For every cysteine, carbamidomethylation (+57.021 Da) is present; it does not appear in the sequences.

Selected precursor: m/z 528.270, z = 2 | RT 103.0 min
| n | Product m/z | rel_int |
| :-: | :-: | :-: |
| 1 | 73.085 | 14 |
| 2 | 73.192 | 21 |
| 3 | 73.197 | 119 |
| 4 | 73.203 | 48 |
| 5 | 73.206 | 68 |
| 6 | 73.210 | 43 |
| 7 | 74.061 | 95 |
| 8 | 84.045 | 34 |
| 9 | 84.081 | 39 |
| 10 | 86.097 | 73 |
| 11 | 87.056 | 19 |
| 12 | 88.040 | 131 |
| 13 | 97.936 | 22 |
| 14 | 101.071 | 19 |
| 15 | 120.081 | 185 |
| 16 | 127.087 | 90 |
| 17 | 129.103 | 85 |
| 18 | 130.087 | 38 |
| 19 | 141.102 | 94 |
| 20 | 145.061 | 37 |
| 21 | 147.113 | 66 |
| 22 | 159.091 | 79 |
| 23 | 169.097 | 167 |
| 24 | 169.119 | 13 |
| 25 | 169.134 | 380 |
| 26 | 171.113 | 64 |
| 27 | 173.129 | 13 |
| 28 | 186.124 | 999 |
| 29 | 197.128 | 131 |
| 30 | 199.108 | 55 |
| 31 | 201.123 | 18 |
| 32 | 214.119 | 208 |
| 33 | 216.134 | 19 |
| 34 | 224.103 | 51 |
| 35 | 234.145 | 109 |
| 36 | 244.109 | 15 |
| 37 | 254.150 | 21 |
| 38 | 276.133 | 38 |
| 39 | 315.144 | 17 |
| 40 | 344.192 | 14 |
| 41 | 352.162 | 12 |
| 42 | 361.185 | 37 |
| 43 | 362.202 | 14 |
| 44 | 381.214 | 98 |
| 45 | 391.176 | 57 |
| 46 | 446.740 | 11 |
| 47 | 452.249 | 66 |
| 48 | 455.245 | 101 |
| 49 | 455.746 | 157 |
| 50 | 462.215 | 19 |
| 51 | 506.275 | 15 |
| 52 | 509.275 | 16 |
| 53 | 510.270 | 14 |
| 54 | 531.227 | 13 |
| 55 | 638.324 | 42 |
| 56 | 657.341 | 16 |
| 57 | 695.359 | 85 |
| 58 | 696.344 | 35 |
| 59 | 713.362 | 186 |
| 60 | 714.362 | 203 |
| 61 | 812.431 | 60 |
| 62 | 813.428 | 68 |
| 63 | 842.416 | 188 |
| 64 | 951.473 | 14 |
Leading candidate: NVFGWAFSK
Estimated confidence: very high, 99%
Formula: C52H70N12O12
Calculated monoisotopic mass: 1054.5236 Da
Backbone bonds with an ion: 7 of 8
Observed mass: 1054.525 Da
Residues whose order the peaks leave open: N1-V2
Peak annotations: 186.124 is a2 | 214.119 is b2 | 842.416 is y7 | 120.081 is immonium F | 234.145 is y2 | 381.214 is y3 | 129.103 is y1-18 | 695.359 is y6 | 159.091 is immonium W | 452.249 is y4 | 147.113 is y1 | 391.176 is int. FGW | 638.324 is y5 | 84.081 is immonium K-17 | 130.087 is y1-17 | 361.185 is b3 | 87.056 is a1 | 462.215 is int. FGWA | 216.134 is y2-18 | 315.144 is int. GWA | 244.109 is int. GW

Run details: Organism: Nematostella vectensis. The digest was prepared with trypsin. Acquisition details: instrument Q Exactive, fragmentation HCD.